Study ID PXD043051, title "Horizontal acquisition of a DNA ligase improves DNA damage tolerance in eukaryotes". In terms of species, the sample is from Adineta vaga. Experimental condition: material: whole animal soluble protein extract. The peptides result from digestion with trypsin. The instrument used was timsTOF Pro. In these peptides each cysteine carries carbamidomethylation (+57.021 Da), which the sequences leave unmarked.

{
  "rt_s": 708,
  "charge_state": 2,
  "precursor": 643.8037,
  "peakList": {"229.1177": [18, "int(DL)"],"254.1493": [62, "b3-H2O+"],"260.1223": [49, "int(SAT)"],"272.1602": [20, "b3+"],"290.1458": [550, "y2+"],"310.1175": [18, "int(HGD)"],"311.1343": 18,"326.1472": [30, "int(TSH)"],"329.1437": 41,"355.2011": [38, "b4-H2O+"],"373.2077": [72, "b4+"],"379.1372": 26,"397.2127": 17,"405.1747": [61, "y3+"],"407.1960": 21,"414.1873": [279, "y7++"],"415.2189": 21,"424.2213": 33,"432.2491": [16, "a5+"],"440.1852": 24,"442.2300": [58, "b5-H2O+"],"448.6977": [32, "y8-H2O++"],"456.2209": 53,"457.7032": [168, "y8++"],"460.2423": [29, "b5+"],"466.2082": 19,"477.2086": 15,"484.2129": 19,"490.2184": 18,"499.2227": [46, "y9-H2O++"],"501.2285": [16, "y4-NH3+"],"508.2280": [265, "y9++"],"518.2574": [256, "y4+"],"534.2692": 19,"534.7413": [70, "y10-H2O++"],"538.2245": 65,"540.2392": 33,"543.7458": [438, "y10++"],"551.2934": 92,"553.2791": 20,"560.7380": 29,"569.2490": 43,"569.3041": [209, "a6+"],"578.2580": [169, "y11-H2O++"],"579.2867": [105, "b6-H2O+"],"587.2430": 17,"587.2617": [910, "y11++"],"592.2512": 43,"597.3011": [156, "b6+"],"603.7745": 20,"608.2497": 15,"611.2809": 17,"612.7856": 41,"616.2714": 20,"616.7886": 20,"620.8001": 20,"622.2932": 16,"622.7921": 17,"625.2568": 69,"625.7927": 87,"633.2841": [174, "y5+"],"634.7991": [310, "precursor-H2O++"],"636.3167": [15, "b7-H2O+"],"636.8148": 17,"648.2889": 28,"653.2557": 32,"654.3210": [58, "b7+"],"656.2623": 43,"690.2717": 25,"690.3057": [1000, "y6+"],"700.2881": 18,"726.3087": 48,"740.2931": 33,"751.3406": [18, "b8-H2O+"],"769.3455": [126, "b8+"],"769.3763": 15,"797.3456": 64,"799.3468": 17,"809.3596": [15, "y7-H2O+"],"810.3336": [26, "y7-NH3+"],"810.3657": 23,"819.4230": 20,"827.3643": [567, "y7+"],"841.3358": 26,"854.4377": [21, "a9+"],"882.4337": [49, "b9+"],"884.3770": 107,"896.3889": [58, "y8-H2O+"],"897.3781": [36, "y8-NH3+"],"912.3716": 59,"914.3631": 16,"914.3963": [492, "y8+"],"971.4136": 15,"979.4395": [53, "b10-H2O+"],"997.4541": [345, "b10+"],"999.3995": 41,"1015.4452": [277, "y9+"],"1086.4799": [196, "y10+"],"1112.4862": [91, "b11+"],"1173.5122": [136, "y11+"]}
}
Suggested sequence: ISATSHGDLDDR
ID confidence: firm
PTMs: none
Molecular formula: C51H83N17O22
Calculated monoisotopic mass: 1285.5899 Da
Mass error: +2.3 ppm
Backbone bonds with an ion: 11 of 11
Neutral mass: 1285.593 Da
Stretches of unproven order: none